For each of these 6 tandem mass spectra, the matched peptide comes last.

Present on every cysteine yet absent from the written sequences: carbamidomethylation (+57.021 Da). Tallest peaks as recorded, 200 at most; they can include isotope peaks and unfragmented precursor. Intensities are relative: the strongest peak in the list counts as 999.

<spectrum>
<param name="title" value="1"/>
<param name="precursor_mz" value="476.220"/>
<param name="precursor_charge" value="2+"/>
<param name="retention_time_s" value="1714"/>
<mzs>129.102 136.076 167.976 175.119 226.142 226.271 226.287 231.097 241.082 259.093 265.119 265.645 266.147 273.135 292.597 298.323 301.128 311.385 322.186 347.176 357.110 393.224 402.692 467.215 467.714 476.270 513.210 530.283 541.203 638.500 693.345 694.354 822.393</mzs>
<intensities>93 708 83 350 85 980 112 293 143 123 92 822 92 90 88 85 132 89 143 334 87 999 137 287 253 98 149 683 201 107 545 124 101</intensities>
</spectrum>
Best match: EEYHAFR
How sure: confident, 99%
Explained peaks: Imm-Y 136.076; y_1 175.119; a_2 231.097; b_2-H2O 241.082; b_2 259.093; y_4^2 265.645; y_4^2 isotope 266.147; internal-YH-CO 273.135; internal-YH 301.128; y_2 322.186; y_5^2 347.176; y_3 393.224; y_6-H2O^2 402.692; precursor-H2O^2 467.215; precursor-H2O^2 isotope 467.714; y_4 530.283; b_4-H2O 541.203; y_5 693.345; y_5 isotope 694.354; y_6 822.393

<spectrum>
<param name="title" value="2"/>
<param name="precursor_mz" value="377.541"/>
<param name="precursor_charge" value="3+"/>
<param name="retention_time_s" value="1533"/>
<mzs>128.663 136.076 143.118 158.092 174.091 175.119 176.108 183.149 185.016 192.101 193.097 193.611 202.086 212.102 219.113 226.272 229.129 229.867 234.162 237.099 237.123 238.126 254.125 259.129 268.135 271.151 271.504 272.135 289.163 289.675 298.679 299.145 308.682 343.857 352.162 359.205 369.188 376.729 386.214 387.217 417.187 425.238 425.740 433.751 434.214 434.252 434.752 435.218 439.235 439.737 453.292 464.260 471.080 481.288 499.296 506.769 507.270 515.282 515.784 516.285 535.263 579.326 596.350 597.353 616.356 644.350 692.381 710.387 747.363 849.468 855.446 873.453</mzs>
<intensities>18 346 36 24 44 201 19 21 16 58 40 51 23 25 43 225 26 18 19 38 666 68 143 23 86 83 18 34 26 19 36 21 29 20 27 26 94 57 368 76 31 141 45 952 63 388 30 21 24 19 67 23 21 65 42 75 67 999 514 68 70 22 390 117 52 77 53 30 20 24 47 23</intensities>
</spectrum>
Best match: TYNRPLPNR
How sure: confident, 99%
Explained peaks: Imm-Y 136.076; y_1-NH3 158.092; y_1 175.119; y_3^2 193.611; internal-PN 212.102; a_2 237.123; a_2 isotope 238.126; b_4-H2O^2 259.129; b_4^2 268.135; y_2-H2O 271.151; y_2-NH3 272.135; y_2 289.163; y_5^2 298.679; y_8^3 343.857; y_3-NH3 369.188; y_3 386.214; y_3 isotope 387.217; y_7-NH3^2 425.238; y_7-NH3^2 isotope 425.740; y_7^2 433.751; internal-YNR 434.214; y_7^2 isotope 434.252; y_7^2 2nd isotope 434.752; internal-YNR isotope 435.218; y_4-H2O 481.288; y_4 499.296; y_8-NH3^2 506.769; a_4 507.270; y_8^2 515.282; y_8^2 isotope 515.784; y_8^2 2nd isotope 516.285; b_4 535.263; y_5-NH3 579.326; y_5 596.350; y_5 isotope 597.353; y_7-NH3 849.468

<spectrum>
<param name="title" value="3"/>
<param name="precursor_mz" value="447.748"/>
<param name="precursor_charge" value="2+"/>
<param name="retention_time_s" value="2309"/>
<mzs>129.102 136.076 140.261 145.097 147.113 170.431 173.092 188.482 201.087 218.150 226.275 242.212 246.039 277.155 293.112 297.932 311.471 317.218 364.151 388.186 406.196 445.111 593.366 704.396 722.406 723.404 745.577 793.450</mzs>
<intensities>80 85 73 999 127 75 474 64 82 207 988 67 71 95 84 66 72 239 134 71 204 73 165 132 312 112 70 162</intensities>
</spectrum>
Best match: TAEYLVAK
How sure: confident, 99%
Explained peaks: y_1-H2O 129.102; Imm-Y 136.076; a_2 145.097; y_1 147.113; b_2 173.092; internal-AE 201.087; y_2 218.150; internal-YL 277.155; internal-EY 293.112; y_3 317.218; internal-AEY 364.151; internal-EYL-H2O 388.186; internal-EYL 406.196; y_5 593.366; y_6-H2O 704.396; y_6 722.406; y_6 isotope 723.404; y_7 793.450

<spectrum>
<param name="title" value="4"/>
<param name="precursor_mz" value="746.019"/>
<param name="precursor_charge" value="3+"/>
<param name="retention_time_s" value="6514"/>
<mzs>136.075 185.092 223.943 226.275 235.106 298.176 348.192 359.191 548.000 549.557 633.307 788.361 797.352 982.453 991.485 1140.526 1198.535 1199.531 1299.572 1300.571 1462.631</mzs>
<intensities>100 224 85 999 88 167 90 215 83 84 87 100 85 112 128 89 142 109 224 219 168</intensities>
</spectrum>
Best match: (ac)-AALESFLYTSESVNEGHPDK
How sure: probable, 90%
Explained peaks: Imm-Y 136.075; b_2 185.092; internal-SF 235.106; b_3 298.176; internal-SFL 348.192; y_3 359.191; y_14^2 788.361; y_9 982.453; y_11 1198.535; y_11 isotope 1199.531; y_12 1299.572; y_12 isotope 1300.571; y_13 1462.631

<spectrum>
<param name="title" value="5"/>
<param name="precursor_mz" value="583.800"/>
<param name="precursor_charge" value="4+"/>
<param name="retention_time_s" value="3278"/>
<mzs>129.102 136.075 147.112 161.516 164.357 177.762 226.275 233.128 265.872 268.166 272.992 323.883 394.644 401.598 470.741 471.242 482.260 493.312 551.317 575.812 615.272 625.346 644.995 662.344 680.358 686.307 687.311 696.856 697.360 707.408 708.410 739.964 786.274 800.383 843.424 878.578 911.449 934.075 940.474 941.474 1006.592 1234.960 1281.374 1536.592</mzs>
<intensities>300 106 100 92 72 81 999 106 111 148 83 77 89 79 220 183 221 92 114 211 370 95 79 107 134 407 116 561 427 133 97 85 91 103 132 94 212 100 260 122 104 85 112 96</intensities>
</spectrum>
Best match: RAEEEAPKPGLVDPYEEFKK
How sure: probable, 90%
Explained peaks: y_1-H2O 129.102; Imm-Y 136.075; y_1 147.112; internal-PGL 268.166; y_7^2 470.741; y_7^2 isotope 471.242; internal-PGLVD 482.260; internal-PKPGL 493.312; y_4 551.317; b_5 615.272; y_5-H2O 662.344; y_5 680.358; b_6 686.307; b_6 isotope 687.311; b_13^2 696.856; b_13^2 isotope 697.360; y_6 843.424; b_8 911.449; y_7 940.474; y_7 isotope 941.474

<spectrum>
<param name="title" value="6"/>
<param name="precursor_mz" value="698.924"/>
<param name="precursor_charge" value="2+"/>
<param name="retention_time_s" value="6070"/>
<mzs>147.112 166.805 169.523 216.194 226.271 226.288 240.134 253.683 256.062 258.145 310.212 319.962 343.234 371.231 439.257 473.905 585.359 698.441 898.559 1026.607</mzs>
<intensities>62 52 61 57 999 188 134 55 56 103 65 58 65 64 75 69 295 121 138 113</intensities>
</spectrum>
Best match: ISGLQSLLPVLEK
How sure: probable, 90%
Explained peaks: y_1 147.112; b_3-H2O 240.134; b_3 258.145; internal-LPV 310.212; a_4 343.234; b_4 371.231; internal-PVLE 439.257; y_5 585.359; y_8 898.559; y_9 1026.607

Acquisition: Species in the dataset: Synechocystis sp. PCC 6803 and Chlamydomonas reinhardtii. Digitonin lysis, anti-VIPP1 (Protein A Dynabeads) or anti-FLAG M2 immunoprecipitation, SDS-PAGE, in-gel reduction, alkylation and trypsin digestion; nano-LC C18 with Orbitrap Exploris 480 FAIMS DDA or Orbitrap Astral DIA. Sample details: extract: co-immunoprecipitation eluate, in-gel trypsin digest. Proteins were digested with trypsin. Which fragmentation method? HCD.